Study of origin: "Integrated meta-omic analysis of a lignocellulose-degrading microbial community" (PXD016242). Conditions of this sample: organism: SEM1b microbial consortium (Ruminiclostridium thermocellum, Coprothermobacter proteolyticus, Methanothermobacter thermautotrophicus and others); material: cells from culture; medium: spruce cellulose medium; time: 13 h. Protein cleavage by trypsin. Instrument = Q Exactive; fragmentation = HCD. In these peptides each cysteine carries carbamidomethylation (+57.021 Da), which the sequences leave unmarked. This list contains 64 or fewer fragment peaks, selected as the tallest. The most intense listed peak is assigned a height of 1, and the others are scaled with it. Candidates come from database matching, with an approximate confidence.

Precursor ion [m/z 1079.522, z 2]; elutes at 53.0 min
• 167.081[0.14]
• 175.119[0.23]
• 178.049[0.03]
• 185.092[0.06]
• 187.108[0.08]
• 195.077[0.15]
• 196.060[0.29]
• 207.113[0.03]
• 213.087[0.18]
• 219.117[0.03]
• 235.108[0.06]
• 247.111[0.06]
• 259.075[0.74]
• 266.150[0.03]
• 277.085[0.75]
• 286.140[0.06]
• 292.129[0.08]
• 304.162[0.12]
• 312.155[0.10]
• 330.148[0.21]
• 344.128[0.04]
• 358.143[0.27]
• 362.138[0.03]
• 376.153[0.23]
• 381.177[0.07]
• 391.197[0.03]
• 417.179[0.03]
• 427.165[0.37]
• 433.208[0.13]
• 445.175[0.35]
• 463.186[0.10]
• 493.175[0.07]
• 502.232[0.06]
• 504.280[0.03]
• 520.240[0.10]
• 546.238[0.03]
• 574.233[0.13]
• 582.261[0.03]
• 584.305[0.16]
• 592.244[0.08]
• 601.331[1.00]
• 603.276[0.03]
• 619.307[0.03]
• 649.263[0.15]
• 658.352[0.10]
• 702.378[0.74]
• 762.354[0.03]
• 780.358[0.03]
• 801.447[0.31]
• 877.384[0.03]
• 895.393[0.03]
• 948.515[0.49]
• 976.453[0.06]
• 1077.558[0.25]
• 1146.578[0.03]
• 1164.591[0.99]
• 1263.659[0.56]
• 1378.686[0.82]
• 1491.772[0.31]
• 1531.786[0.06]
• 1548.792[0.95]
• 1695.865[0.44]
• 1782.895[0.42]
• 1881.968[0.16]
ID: EM[Oxidation]VSFGLDVSEFVTPTVER (very high, 99%)
Mods: oxidation on M2
Calculated monoisotopic mass: 2157.0300 Da
Explained intensity: 85%
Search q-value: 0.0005
Protein match: Phosphopantetheine adenylyltransferase (coaD, B5Y7V9)
Protein's organism: Coprothermobacter proteolyticus
Observed mass: 2157.029 Da
Peak identities:
• 167.081[0.14] <?>
• 175.119[0.23] <y1>
• 178.049[0.03] <?>
• 185.092[0.06] <?>
• 187.108[0.08] <int. VS>
• 195.077[0.15] <?>
• 196.060[0.29] <?>
• 207.113[0.03] <int. SF-CO>
• 213.087[0.18] <b2-CH4SO>
• 219.117[0.03] <int. M[Oxidation]V-CO>
• 235.108[0.06] <int. SF>
• 247.111[0.06] <int. M[Oxidation]V>
• 259.075[0.74] <b2-H2O>
• 266.150[0.03] <?>
• 277.085[0.75] <b2>
• 286.140[0.06] <int. GLD>
• 292.129[0.08] <int. SFG>
• 304.162[0.12] <y2>
• 312.155[0.10] <b3-CH4SO>
• 330.148[0.21] <?>
• 344.128[0.04] <?>
• 358.143[0.27] <b3-H2O>
• 362.138[0.03] <?>
• 376.153[0.23] <b3>
• 381.177[0.07] <?>
• 391.197[0.03] <int. VSFG>
• 417.179[0.03] <?>
• 427.165[0.37] <?>
• 433.208[0.13] <int. FGLD>
• 445.175[0.35] <b4-H2O>
• 463.186[0.10] <b4>
• 493.175[0.07] <?>
• 502.232[0.06] <?>
• 504.280[0.03] <y4>
• 520.240[0.10] <?>
• 546.238[0.03] <?>
• 574.233[0.13] <?>
• 582.261[0.03] <?>
• 584.305[0.16] <y5-NH3>
• 592.244[0.08] <b5-H2O>
• 601.331[1.00] <y5>
• 603.276[0.03] <b6-CH4SO>
• 619.307[0.03] <?>
• 649.263[0.15] <b6-H2O>
• 658.352[0.10] <?>
• 702.378[0.74] <y6>
• 762.354[0.03] <b7-H2O>
• 780.358[0.03] <b7>
• 801.447[0.31] <y7>
• 877.384[0.03] <b8-H2O>
• 895.393[0.03] <b8>
• 948.515[0.49] <y8>
• 976.453[0.06] <b9-H2O>
• 1077.558[0.25] <y9>
• 1146.578[0.03] <y10-H2O>
• 1164.591[0.99] <y10>
• 1263.659[0.56] <y11>
• 1378.686[0.82] <y12>
• 1491.772[0.31] <y13>
• 1531.786[0.06] <?>
• 1548.792[0.95] <y14>
• 1695.865[0.44] <y15>
• 1782.895[0.42] <y16>
• 1881.968[0.16] <y17>